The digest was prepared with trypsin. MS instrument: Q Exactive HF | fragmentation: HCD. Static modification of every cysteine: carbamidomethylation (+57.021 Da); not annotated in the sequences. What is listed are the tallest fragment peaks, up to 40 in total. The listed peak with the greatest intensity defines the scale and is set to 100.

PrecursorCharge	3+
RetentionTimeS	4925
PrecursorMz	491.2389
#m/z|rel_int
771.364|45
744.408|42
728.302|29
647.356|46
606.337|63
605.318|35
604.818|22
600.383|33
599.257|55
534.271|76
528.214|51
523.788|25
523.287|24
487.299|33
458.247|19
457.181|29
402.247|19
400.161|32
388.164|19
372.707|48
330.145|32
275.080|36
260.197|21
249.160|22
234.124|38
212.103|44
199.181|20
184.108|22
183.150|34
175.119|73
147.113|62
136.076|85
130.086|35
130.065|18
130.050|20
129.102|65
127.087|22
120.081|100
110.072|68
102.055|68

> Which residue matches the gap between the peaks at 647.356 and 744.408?
The gap is 97.052, which matches proline (P), residue mass 97.053.

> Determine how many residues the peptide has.
It contains 13 residues.

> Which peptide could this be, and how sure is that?
1. DFHGAAEPLCNLK, 0.99

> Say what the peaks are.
{"102.055": "imm(E)", "110.072": "imm(H)", "120.081": "imm(F)", "129.102": "y1-H2O", "130.086": "y1-NH3", "147.113": "y1", "260.197": "y2", "275.080": "internal-CN", "372.707": "y6++", "388.164": "internal-LCN", "400.161": "b3", "457.181": "b4", "534.271": "y4", "599.257": "b6", "647.356": "y5", "728.302": "b7", "744.408": "y6"}

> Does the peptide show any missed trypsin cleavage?
Count: 0.

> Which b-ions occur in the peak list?
b3, b4, b6 and b7.

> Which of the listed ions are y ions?
y1, y2, y4, y5 and y6.